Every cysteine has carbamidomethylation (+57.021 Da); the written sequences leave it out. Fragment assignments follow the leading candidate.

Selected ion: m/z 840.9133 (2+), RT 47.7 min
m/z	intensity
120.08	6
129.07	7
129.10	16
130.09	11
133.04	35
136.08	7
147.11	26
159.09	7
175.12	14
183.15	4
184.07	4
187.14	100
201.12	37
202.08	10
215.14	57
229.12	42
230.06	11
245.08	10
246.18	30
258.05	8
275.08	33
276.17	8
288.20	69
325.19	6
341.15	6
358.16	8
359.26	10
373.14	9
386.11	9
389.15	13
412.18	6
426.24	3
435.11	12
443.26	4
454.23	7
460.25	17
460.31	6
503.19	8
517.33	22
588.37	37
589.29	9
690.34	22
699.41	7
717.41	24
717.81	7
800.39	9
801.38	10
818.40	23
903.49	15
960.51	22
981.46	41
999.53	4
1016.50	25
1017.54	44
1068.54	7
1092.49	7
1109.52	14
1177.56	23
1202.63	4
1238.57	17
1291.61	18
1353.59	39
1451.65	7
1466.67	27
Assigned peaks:
ion	m/z
a2	187.14
y2	288.20
b2	215.14
y8	981.46
y11	1353.59
y12	1466.67
y7	818.40
y6	690.34
y10	1238.57
y4	460.25
y1	175.12
y9	1109.52
internal DE	245.08
y7-NH3	801.38
y7-H2O	800.39
internal DEQ	373.14
y5	589.29
internal IDE	358.16
imm. Y	136.08
y9-NH3	1092.49
Putative IDs:
1. TIIDEQYQTEGDLR 0.99
Modifications: none | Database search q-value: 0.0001 | From protein: Ribosomal protein S13 (rps13, G9FI79) | Protein positions: 58-71 | Taxon: Phaeocystis antarctica | Precursor neutral mass: 1679.812 Da
Another precursor seems to contribute: VECNCGGWEAGTIVK [z=2] - y1 147.11, b2 229.12, y2 246.18, y3 359.26, b3 389.15, y4 460.31, b4 503.19, y5 517.33, y6 588.37, y7 717.41, y8 903.49, y9 960.51, y10 1017.54, y11 1177.56, y12 1291.61, y13 1451.65

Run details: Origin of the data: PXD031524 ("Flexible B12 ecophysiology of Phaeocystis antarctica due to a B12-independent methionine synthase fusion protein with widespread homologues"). The biological material was derived from Phaeocystis antarctica. Tryptic digests of culture proteins; trap and C18 reverse-phase nano-LC (140 min gradient) on a Q Exactive Orbitrap, data-dependent top-10 MS2, label-free. Protein cleavage by trypsin. Instrument of acquisition: Q Exactive.